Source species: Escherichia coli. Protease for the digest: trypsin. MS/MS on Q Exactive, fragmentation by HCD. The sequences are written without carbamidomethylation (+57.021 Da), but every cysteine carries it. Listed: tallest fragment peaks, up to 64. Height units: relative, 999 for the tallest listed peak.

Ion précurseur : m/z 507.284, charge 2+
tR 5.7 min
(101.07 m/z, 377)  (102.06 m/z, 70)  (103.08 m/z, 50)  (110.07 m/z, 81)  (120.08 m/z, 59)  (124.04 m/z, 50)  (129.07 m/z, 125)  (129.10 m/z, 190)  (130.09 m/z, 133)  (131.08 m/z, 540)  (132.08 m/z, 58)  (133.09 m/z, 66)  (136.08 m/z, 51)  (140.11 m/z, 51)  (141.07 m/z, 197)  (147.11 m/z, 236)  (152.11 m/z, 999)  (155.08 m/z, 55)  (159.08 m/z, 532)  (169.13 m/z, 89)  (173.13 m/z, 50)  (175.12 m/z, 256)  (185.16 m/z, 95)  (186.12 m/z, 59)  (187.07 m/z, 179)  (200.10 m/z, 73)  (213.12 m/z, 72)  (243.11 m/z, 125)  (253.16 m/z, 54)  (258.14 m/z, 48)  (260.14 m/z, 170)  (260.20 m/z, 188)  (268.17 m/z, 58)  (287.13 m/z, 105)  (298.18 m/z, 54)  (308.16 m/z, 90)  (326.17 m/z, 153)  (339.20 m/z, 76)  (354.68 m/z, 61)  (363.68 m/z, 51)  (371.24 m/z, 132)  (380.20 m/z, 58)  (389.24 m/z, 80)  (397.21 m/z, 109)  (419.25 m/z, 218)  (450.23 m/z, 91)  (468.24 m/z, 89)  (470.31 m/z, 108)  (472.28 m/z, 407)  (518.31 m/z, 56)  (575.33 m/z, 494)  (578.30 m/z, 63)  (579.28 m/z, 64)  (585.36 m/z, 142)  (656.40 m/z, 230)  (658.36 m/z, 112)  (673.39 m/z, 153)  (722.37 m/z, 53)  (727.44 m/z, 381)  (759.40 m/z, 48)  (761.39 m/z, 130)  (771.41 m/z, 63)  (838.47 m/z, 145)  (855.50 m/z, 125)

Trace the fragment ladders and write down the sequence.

Taking the precursor at m/z 507.284 with its charge of 2+, we get a neutral mass of 1012.553 Da.

y fragments, read from the C-terminus, starting with one water and one proton (19.018):
y1 147.11: +128.09 = K
y2 260.20: +113.09 = L/I
y3 389.24: +129.04 = E
y(n) 585.36: +196.12 = a gap that fits P + V (order open)
y(n) 656.40: +71.04 = A
y(n) 727.44: +71.04 = A
y(n) 855.50: +128.06 = Q
Beyond the last y ion, up to the whole peptide (MH+): 158.06 = a gap that fits A + S, or G + T (order open)

b series, N-terminal residue first, counted from a proton (1.007):
b2 159.08: +158.07 = a gap that fits A + S, or G + T (order open)
b3 287.13: +128.05 = Q

What the steps support is [158.07]QAA[196.12]ELK; they leave the rest open. Any L could be I.

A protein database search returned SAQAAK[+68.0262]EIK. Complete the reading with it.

158.07 = SA (calculated 158.069)
196.12 = K[+68.0262] (calculated 196.121)
Its calculated mass is 1012.555 Da, and the precursor gives 1012.553.

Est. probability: 99%
Peak labels: 131.08 [a2], 159.08 [b2], 727.44 [y6], 101.07 [imm. Q], 147.11 [y1], 656.40 [y5], 419.25 [y7-18^2+], 141.07 [b2-18], 129.10 [y1-18], 260.20 [y2], 838.47 [y7-17], 585.36 [y4], 130.09 [y1-17], 855.50 [y7], 397.21 [internal AK[+68.0262]E], 287.13 [b3], 468.24 [internal AAK[+68.0262]E], 389.24 [y3], 339.20 [internal AAK[+68.0262]], 102.06 [imm. E]